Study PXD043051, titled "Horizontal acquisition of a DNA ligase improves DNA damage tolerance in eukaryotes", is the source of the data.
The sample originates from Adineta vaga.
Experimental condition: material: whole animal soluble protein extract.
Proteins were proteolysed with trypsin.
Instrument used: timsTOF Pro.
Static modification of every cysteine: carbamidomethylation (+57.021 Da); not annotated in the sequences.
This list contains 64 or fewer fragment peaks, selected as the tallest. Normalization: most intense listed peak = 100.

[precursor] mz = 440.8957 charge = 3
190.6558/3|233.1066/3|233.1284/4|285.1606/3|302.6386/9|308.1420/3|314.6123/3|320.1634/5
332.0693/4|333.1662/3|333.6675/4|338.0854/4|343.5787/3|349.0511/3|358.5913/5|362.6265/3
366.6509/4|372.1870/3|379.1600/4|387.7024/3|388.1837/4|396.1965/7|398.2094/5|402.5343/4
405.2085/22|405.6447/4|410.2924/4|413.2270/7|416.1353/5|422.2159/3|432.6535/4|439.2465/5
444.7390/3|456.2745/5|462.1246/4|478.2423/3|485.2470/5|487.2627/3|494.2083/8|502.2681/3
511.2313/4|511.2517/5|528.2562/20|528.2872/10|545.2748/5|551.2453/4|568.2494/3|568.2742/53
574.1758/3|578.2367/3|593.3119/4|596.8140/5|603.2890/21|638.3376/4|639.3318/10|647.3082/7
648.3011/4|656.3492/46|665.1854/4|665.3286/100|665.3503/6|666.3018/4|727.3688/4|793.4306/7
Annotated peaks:
405.21 → y3 +TER
568.27 → y4 +Y
665.33 → y5 +P
333.17 → y5^2+
793.43 → y6 +K
596.81 → y9^2+ +RQD
398.21 → y9^3+
413.23 → b3 +QRQ
528.26 → b4 +D
656.35 → b5 +K
388.18 → y3-NH3
551.25 → y4-NH3
647.31 → y5-H2O
648.30 → y5-NH3
396.20 → b3-NH3
511.23 → b4-NH3
638.34 → b5-H2O
639.33 → b5-NH3
320.16 → b5-NH3^2+
372.19 → internal QDK
528.29 → internal RQDK
Matches:
#1 QRQDKPYTER | 99%
Chemical formula: C55H89N19O19; Monoisotopic mass: 1319.6582 Da; Error: +5.3 ppm; Backbone bonds with an ion: 6 of 9; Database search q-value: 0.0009; Measured neutral mass: 1319.665 Da; Residues the ladder does not order: R2-Q3, T8-R10